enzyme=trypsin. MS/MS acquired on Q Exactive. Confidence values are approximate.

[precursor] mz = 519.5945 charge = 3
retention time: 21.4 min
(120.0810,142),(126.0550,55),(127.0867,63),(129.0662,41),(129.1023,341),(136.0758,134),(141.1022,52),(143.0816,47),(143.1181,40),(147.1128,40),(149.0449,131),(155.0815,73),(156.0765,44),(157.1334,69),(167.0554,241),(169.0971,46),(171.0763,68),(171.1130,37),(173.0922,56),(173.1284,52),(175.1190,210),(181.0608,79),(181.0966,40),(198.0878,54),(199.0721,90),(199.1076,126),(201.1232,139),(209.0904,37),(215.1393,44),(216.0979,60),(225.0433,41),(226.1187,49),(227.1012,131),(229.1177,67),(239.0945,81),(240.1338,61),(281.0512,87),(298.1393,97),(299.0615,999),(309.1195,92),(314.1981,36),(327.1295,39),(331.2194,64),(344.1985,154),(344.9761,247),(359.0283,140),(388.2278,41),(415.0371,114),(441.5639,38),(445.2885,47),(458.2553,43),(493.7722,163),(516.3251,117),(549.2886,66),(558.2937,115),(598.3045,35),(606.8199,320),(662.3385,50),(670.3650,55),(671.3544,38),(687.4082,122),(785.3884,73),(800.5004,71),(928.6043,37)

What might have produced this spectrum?
ESQPEALDNLERR
Probability correct: 99%

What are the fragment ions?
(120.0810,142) unknown,(126.0550,55) unknown,(127.0867,63) unknown,(129.0662,41) unknown,(129.1023,341) unknown,(136.0758,134) unknown,(141.1022,52) unknown,(143.0816,47) unknown,(143.1181,40) unknown,(147.1128,40) unknown,(149.0449,131) unknown,(155.0815,73) unknown,(156.0765,44) unknown,(157.1334,69) unknown,(167.0554,241) unknown,(169.0971,46) unknown,(171.0763,68) unknown,(171.1130,37) unknown,(173.0922,56) unknown,(173.1284,52) unknown,(175.1190,210) y_1,(181.0608,79) unknown,(181.0966,40) unknown,(198.0878,54) unknown,(199.0721,90) b_2-H2O,(199.1076,126) unknown,(201.1232,139) unknown,(209.0904,37) unknown,(215.1393,44) unknown,(216.0979,60) unknown,(225.0433,41) unknown,(226.1187,49) unknown,(227.1012,131) unknown,(229.1177,67) unknown,(239.0945,81) unknown,(240.1338,61) unknown,(281.0512,87) unknown,(298.1393,97) internal-PEA,(299.0615,999) unknown,(309.1195,92) unknown,(314.1981,36) unknown,(327.1295,39) b_3-H2O,(331.2194,64) y_2,(344.1985,154) y_5^2+,(344.9761,247) unknown,(359.0283,140) unknown,(388.2278,41) unknown,(415.0371,114) unknown,(441.5639,38) unknown,(445.2885,47) unknown,(458.2553,43) y_7^2+,(493.7722,163) y_8^2+,(516.3251,117) unknown,(549.2886,66) y_9-H2O^2+,(558.2937,115) y_9^2+,(598.3045,35) y_10-NH3^2+,(606.8199,320) y_10^2+,(662.3385,50) y_11-NH3^2+,(670.3650,55) y_5-NH3,(671.3544,38) unknown,(687.4082,122) unknown,(785.3884,73) y_6-NH3,(800.5004,71) unknown,(928.6043,37) unknown

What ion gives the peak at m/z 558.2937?
The peak at m/z 558.2937 is assigned to y_9^2+, which represents the last 9 residues (EALDNLERR), charge 2+.

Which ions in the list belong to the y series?
y1, y2, y5, y7, y8, y9 and y10.

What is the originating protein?
Heat shock protein (AA0117_g11571, A0A177DYU1, Alternaria alternata), residues 421 to 433.

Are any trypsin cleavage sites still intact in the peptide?
The chain stayed uncut after R12, which makes 1.